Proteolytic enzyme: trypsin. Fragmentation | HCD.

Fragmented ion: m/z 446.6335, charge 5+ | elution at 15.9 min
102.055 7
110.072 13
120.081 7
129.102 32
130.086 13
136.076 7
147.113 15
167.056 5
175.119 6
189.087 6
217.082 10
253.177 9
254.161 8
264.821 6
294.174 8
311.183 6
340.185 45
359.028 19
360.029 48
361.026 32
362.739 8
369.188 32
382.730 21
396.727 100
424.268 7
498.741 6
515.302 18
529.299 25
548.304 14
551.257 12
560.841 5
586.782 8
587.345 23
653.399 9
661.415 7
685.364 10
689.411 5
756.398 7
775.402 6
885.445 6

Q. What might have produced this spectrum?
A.
1. RPDPGRLPPAASEEAHTSNVK [0.99]

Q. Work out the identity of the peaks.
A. 102.06: Imm-E, 110.07: Imm-H, 129.10: y1-H2O, 130.09: y1-NH3, 147.11: y1, 189.09: int(TS), 217.08: int(SE), 254.16: b2, 264.82: b7+++, 311.18: int(PGR), 340.19: b6++, 369.19: b3, 396.73: b7++, 424.27: int(PGRL), 498.74: y9-H2O++, 529.30: b10++, 548.30: y5, 551.26: y10++, 586.78: y11++, 685.36: y6, 756.40: y7, 885.45: y8

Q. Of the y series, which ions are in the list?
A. y1, y5, y6, y7, y8, y10 and y11.

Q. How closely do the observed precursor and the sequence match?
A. We calculate m/z 446.6332, so the error is +0.6 ppm.

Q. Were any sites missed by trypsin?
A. Missed after R6; count 1.

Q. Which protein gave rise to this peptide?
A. Pericentrin (PCNT, O95613), residues 3111 to 3131.